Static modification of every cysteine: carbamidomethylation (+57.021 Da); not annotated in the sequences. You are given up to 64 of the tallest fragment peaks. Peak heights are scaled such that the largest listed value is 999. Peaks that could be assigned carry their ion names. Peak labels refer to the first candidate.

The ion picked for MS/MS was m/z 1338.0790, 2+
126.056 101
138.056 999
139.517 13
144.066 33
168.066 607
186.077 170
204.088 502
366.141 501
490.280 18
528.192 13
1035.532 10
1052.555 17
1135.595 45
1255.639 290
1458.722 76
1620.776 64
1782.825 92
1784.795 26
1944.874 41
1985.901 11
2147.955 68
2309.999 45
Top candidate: unknown
Neutral mass: 2674.143 Da

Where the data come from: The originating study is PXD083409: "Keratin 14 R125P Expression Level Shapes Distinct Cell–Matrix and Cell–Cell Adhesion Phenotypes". Organism of origin: Homo sapiens. Sample details: material: integrin adhesion complexes from keratinocytes; time: 72 h culture; extract: DTBP-crosslinked integrin adhesion complex isolation, in-gel trypsin digestion. Proteins were cut into peptides with trypsin. Spectrometer: Q Exactive HF.